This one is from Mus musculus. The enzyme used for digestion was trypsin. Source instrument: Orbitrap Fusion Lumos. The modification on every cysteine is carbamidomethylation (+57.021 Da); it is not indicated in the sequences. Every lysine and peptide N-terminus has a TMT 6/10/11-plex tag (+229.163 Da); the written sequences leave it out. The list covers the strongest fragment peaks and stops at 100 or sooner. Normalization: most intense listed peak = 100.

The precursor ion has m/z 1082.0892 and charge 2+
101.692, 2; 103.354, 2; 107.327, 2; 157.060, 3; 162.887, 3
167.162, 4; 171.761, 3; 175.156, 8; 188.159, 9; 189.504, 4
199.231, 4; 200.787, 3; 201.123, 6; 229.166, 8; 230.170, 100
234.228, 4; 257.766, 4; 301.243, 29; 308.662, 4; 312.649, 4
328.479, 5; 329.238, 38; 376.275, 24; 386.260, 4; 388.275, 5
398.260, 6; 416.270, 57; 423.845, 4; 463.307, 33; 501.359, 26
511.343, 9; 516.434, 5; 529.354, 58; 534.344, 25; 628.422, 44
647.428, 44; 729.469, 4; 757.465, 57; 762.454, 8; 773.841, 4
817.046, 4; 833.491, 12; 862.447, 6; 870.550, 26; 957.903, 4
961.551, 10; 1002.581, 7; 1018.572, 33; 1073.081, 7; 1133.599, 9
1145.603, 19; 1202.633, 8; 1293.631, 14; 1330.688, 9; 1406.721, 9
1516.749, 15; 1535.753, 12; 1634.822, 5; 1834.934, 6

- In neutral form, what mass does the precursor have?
  2162.164 Da = 2 × (m/z − 1.00728).

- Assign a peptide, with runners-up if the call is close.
  VSLVELCDGQADLASK [very high]

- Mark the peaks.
  376.275 y1 | 463.307 y2 | 534.344 y3 | 647.428 y4 | 762.454 y5 | 833.491 y6 | 961.551 y7 | 1018.572 y8 | 1133.599 y9 | 1293.631 y10 | 1406.721 y11 | 1535.753 y12 | 1634.822 y13 | 1834.934 y15 | 329.238 b1 | 416.270 b2 | 529.354 b3 | 628.422 b4 | 757.465 b5 | 870.550 b6 | 1145.603 b8 | 1202.633 b9 | 1330.688 b10 | 1516.749 b12 | 398.260 b2-H2O | 511.343 b3-H2O | 301.243 a1 | 388.275 a2 | 501.359 a3 | 729.469 a5 | 1073.081 precursor-H2O²⁺ | 201.123 int. SL | 230.170 whole tag

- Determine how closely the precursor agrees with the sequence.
  The m/z calculates to 1082.0902, so the error is -0.9 ppm.